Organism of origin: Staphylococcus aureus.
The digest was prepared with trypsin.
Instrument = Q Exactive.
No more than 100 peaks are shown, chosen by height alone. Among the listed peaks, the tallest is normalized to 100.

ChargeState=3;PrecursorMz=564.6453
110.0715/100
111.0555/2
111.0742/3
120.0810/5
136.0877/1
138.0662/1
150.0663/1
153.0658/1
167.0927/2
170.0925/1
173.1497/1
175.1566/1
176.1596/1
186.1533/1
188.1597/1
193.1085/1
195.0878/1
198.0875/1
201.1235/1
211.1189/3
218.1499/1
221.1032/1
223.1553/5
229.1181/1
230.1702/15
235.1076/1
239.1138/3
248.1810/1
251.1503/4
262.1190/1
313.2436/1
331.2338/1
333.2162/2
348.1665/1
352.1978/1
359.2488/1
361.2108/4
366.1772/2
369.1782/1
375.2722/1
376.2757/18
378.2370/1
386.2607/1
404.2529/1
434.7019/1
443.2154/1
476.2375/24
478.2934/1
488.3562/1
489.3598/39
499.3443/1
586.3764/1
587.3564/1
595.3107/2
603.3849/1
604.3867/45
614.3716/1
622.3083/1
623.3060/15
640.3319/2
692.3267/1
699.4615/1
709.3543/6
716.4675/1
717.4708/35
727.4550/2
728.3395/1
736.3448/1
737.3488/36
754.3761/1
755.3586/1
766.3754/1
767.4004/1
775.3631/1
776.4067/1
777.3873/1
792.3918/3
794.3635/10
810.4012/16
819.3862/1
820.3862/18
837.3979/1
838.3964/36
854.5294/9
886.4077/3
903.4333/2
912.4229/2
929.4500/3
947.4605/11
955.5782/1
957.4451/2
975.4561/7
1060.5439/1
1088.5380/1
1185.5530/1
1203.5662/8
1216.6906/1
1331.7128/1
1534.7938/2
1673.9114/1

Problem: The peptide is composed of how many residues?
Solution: 10 amino acid residues.

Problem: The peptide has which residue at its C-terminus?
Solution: Lysine (K).

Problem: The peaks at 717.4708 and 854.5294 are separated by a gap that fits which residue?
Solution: The spacing of 137.0586 matches histidine (H), whose residue mass is 137.0589.

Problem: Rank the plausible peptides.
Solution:
1. [TMT6plex]-MDFNTHLDLK[TMT6plex] [99%]

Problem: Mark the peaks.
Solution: 376.2757 -> y1+, 489.3598 -> y2+, 604.3867 -> y3+, 717.4708 -> y4+, 854.5294 -> y5+, 955.5782 -> y6+, 478.2934 -> y6++, 1216.6906 -> y8+, 1331.7128 -> y9+, 361.2108 -> b1+, 476.2375 -> b2+, 623.3060 -> b3+, 737.3488 -> b4+, 838.3964 -> b5+, 975.4561 -> b6+, 1088.5380 -> b7+, 1203.5662 -> b8+, 359.2488 -> y1-NH3+, 586.3764 -> y3-H2O+, 587.3564 -> y3-NH3+, 699.4615 -> y4-H2O+, 820.3862 -> b5-H2O+, 957.4451 -> b6-H2O+, 1185.5530 -> b8-H2O+, 333.2162 -> a1+, 595.3107 -> a3+, 709.3543 -> a4+, 810.4012 -> a5+, 947.4605 -> a6+, 1060.5439 -> a7+, 201.1235 -> int(LD-CO), 211.1189 -> int(TH-CO), 221.1032 -> int(TH-H2O), 223.1553 -> int(HL-CO), 229.1181 -> int(LD), 239.1138 -> int(TH), 251.1503 -> int(HL), 262.1190 -> int(FN), 352.1978 -> int(THL), 366.1772 -> int(HLD), 110.0715 -> imm(H), 120.0810 -> imm(F), 230.1702 -> intact tag, 111.0742 -> imm(H) iso1

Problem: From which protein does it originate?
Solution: DUF47 domain-containing protein (ykaA, A0A0D1GNJ9), residues 30 to 39; the same sequence is also encoded elsewhere (other genes: 1).